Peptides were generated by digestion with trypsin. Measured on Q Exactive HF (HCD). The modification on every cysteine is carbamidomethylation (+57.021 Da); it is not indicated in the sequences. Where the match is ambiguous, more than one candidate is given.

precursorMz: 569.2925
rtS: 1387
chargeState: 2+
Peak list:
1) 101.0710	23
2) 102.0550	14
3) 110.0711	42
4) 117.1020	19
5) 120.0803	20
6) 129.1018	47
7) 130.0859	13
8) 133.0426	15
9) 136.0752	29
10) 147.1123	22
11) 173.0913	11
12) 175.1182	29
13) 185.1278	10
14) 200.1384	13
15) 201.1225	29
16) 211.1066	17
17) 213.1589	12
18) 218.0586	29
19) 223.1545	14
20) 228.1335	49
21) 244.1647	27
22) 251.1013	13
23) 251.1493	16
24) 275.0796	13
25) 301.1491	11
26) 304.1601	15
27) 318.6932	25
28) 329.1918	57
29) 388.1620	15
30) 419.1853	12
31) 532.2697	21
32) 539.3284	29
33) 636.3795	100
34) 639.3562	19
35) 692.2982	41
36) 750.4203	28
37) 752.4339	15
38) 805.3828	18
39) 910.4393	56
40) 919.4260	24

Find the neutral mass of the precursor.
1136.570 Da [(m/z − 1.00728) × 2].

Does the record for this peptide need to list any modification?
No reportable modification.

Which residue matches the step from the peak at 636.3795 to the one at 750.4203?
Observed 114.0408, residue mass 114.0429, matched to asparagine (N).

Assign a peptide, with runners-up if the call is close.
VQCNPPIPGR [99%]

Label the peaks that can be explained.
imm Q: 101.0710
imm C(cam): 133.0426
y1: 175.1182
a2: 200.1384
b2-NH3: 211.1066
b2: 228.1335
internal-CN: 275.0796
y6 2+: 318.6932
y3: 329.1918
b3: 388.1620
y5: 539.3284
y6: 636.3795
y7: 750.4203

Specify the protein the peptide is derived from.
Uncharacterized protein LOC116298959 (LOC116298959, A0A6P8I826, Actinia tenebrosa), residues 1666 to 1675 (other genes whose proteins hold it: 1).

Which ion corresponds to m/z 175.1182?
The m/z 175.1182 peak is y1, meaning the last residue (R), charge 1+.